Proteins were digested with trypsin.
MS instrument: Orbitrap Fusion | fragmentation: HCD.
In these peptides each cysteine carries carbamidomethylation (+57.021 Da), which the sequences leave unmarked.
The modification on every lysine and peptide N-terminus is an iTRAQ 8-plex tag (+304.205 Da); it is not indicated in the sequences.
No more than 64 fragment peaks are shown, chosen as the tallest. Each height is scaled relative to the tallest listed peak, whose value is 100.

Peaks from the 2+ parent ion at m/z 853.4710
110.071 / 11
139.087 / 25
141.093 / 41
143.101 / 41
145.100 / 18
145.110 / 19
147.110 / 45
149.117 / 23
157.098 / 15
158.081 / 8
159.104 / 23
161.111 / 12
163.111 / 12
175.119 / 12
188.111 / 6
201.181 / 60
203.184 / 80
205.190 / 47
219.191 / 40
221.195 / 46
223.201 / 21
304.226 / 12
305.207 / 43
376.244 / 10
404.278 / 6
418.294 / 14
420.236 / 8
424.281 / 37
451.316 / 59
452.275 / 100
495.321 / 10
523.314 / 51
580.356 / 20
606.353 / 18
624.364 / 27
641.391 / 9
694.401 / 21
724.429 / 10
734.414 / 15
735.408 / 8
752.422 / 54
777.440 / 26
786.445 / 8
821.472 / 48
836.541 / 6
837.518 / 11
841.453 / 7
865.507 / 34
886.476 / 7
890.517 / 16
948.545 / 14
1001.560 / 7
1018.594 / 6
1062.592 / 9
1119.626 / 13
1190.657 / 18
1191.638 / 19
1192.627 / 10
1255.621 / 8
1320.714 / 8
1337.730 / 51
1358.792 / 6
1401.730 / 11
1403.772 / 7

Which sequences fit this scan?
1) FATQLM[Oxidation]NEK, probability 99%

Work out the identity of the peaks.
424.28: a1 | 451.32: y1 | 452.28: b1 | 495.32: a2 | 523.31: b2 | 580.36: y2 | 606.35: b3-18 | 624.36: b3 | 694.40: y3 | 724.43: a4 | 734.41: b4-18 | 752.42: b4 | 777.44: y4-64 | 821.47: parent-64^2 | 865.51: b5 | 890.52: y5-64 | 948.55: b6-64 | 1119.63: y7-64 | 1190.66: y8-64 | 1255.62: b8

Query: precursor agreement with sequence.
That is an error of -3.3 ppm, since the calculated m/z is 853.4738.

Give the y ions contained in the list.
y1, y2 and y3.

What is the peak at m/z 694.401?
For m/z 694.401, the assignment is y3: the last 3 residues (NEK), charge 1+.

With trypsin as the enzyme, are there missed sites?
The peptide contains none.